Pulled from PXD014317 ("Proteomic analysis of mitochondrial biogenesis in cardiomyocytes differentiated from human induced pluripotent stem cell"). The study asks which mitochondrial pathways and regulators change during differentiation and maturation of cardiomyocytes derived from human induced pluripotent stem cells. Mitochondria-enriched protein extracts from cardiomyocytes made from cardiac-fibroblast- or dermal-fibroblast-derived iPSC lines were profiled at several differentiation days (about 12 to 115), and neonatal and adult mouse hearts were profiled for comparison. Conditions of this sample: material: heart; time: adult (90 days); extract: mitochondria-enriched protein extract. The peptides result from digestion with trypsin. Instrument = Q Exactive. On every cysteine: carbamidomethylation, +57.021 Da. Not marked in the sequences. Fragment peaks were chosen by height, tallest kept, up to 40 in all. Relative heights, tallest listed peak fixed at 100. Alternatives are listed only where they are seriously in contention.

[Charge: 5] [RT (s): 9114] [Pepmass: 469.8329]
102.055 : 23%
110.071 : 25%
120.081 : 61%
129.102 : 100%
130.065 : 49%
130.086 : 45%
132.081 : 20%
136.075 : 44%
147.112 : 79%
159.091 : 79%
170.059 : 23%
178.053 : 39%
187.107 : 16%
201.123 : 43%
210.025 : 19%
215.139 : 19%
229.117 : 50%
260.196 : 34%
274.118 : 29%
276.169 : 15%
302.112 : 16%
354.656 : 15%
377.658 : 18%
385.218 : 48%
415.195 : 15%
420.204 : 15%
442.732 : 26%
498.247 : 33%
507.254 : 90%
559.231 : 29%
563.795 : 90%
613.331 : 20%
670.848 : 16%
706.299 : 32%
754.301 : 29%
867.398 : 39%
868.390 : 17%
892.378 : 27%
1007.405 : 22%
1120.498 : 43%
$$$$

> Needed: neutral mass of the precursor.
2344.128 Da [(m/z − 1.00728) × 5].

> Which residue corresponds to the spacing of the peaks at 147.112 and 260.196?
The difference is 113.084, which corresponds to leucine or isoleucine (L/I), residue mass 113.084.

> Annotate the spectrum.
m/z 147.112: y1 +K
m/z 260.196: y2 +I
m/z 385.218: y6^2
m/z 442.732: y7^2 +D
m/z 507.254: y8^2 +E
m/z 563.795: y9^2 +L
m/z 613.331: y10^2 +V
m/z 670.848: y11^2 +D
m/z 229.117: b2 +ID
m/z 415.195: b3 +W
m/z 1120.498: b9
m/z 129.102: y1-H2O
m/z 130.086: y1-NH3
m/z 498.247: y8-H2O^2
m/z 201.123: a2
m/z 274.118: internal-DW-CO
m/z 276.169: internal-FK
m/z 302.112: internal-DW
m/z 102.055: imm(E)
m/z 110.071: imm(H)
m/z 120.081: imm(F)
m/z 159.091: imm(W)

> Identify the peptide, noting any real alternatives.
IDWFKDEADVLEDDRTHIK, 0.99

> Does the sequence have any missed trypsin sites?
2 (after K5 and R15).

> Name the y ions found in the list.
y1, y2, y6, y7, y8, y9, y10 and y11.

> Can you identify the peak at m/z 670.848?
The identity of the m/z 670.848 peak is y11^2: the last 11 residues (DVLEDDRTHIK), charge 2+.

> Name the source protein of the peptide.
Titin (Ttn, A2ASS6, Mus musculus), residues 18639 to 18657.